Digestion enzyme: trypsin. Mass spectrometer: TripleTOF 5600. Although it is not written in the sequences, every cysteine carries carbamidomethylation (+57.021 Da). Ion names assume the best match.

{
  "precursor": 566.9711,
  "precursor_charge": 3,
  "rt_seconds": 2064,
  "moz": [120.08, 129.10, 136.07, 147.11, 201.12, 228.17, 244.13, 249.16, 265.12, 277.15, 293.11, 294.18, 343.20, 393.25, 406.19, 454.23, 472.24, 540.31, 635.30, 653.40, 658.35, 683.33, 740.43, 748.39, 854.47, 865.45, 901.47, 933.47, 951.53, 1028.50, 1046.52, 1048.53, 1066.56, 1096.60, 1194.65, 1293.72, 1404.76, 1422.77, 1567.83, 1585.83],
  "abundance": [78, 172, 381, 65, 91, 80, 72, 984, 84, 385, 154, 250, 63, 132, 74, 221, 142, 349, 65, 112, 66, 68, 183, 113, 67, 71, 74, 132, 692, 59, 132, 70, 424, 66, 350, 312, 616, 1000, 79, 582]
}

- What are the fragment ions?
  [(147.11, "y1"), (294.18, "y2"), (393.25, "y3"), (540.31, "y4"), (653.40, "y5"), (740.43, "y6"), (854.47, "y7"), (951.53, "y8"), (1066.56, "y9"), (1194.65, "y10"), (1293.72, "y11"), (1422.77, "y12"), (1585.83, "y13"), (277.15, "b2"), (406.19, "b3"), (748.39, "b6"), (1046.52, "b9"), (129.10, "y1-18"), (1048.53, "y9-18"), (1404.76, "y12-18"), (1567.83, "y13-18"), (1028.50, "b9-18"), (249.16, "a2"), (201.12, "SI internal"), (228.17, "VK internal"), (293.11, "YE internal"), (343.20, "VKD internal"), (472.24, "EVKD internal"), (120.08, "immonium F"), (136.07, "immonium Y")]

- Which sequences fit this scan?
  LYEVKDPNSIFVFK (very high, 99%)